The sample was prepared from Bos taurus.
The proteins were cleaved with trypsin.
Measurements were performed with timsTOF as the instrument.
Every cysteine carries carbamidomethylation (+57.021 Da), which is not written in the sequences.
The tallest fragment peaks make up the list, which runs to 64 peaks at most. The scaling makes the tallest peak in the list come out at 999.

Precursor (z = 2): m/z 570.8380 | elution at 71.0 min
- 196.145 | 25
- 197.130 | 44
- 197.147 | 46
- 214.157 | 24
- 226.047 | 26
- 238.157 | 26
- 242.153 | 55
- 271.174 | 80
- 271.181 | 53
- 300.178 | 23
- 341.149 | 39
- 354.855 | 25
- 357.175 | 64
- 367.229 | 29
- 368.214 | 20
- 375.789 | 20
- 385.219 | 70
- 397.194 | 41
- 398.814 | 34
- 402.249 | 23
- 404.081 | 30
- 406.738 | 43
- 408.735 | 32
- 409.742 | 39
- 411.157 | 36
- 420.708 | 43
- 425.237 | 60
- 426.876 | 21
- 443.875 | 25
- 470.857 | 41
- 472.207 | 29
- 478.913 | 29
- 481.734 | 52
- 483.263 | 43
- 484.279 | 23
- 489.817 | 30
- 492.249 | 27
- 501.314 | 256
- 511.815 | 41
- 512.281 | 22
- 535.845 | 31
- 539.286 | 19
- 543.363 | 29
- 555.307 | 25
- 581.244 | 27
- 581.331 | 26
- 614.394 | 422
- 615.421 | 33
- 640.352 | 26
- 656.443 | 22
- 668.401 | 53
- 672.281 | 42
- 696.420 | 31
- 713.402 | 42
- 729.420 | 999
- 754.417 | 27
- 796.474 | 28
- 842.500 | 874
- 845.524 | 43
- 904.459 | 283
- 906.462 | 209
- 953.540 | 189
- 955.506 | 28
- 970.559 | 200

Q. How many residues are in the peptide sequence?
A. Its length is 10 residues.

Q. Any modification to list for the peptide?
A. No modification to report.

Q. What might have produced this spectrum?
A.
1. GLQLDLVNIR, 99%

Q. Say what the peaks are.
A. y3 = 402.249 | y4 = 501.314 | y5 = 614.394 | y6 = 729.420 | y7 = 842.500 | y8 = 970.559 | b6 = 640.352 | y3-NH3 = 385.219 | y4-NH3 = 484.279 | y8-NH3 = 953.540 | a3 = 271.174 | internal-QLD = 357.175

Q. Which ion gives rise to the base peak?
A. Assignment for m/z 729.420: y6, i.e. the last 6 residues (DLVNIR), charge 1+.

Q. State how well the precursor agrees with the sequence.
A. The computed m/z is 570.8404; the error is therefore -4.2 ppm.

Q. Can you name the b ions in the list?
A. b6.

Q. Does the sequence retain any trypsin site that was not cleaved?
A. No site was missed.